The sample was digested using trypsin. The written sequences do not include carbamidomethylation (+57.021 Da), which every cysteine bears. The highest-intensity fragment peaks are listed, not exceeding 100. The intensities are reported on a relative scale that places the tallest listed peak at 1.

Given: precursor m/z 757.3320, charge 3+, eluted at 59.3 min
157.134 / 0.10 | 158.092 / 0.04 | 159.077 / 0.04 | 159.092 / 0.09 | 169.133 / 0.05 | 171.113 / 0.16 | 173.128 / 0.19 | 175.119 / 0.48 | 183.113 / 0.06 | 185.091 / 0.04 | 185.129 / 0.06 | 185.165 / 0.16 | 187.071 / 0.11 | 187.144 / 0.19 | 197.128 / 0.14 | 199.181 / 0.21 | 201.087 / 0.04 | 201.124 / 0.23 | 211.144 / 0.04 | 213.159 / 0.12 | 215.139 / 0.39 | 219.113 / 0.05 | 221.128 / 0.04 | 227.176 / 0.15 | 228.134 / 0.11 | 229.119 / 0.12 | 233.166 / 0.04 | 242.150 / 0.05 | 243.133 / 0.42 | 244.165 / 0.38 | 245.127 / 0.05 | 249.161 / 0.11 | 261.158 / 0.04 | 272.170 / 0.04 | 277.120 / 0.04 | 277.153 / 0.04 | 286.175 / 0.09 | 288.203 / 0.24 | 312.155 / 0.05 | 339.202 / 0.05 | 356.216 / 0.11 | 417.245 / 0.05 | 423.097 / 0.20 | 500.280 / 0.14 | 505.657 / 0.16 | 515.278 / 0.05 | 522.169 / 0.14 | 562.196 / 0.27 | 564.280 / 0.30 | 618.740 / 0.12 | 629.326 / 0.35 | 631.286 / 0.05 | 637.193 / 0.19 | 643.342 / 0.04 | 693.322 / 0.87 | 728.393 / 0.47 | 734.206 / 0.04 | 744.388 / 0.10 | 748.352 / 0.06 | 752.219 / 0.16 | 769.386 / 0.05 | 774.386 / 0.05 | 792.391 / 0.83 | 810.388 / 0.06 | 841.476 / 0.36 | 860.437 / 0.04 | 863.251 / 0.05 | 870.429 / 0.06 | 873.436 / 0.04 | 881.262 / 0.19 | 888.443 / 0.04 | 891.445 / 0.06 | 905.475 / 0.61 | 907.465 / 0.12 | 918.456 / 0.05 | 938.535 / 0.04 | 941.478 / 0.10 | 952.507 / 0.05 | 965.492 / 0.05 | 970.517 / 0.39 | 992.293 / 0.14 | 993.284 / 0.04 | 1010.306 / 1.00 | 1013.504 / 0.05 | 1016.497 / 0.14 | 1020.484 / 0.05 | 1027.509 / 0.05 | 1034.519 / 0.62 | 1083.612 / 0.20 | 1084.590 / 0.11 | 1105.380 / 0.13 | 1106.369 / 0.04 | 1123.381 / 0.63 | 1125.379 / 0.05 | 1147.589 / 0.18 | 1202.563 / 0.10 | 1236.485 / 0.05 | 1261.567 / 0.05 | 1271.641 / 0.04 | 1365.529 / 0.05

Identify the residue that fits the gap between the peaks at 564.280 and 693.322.
A gap of 129.042 fits glutamate (E), residue mass 129.043.

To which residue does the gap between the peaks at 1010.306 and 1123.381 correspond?
The match is leucine or isoleucine (L/I): gap 113.075, residue mass 113.084.

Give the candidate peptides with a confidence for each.
CDM(ox)VDDEELLELVEM(ox)EIR, 0.99

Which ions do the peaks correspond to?
158.092: y1-NH3
175.119: y1
185.165: LV-CO internal
199.181: LL-CO internal
201.124: VE-CO internal
213.159: LV internal
215.139: EL-CO internal
227.176: LL internal
229.119: VE internal
243.133: EL internal
288.203: y2
356.216: ELL internal
417.245: y3
423.097: b3
500.280: y4-CH4SO
522.169: b4
564.280: y4
629.326: y5-CH4SO
637.193: b5
693.322: y5
728.393: y6-CH4SO
734.206: b6-H2O
752.219: b6
774.386: y6-H2O
792.391: y6
841.476: y7-CH4SO
863.251: b7-H2O
881.262: b7
888.443: y7-NH3
905.475: y7
970.517: y8-CH4SO
992.293: b8-H2O
1010.306: b8
1016.497: y8-H2O
1034.519: y8
1105.380: b9-H2O
1123.381: b9
1147.589: y9
1236.485: b10
1365.529: b11

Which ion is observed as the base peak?
At m/z 1010.306: b8, corresponding to the first 8 residues (CDMVDDEE), charge 1+.

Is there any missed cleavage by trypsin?
Zero missed sites.

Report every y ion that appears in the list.
y1, y2, y3, y4, y5, y6, y7, y8 and y9.

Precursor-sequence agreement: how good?
-2.6 ppm, based on a calculated m/z of 757.3339.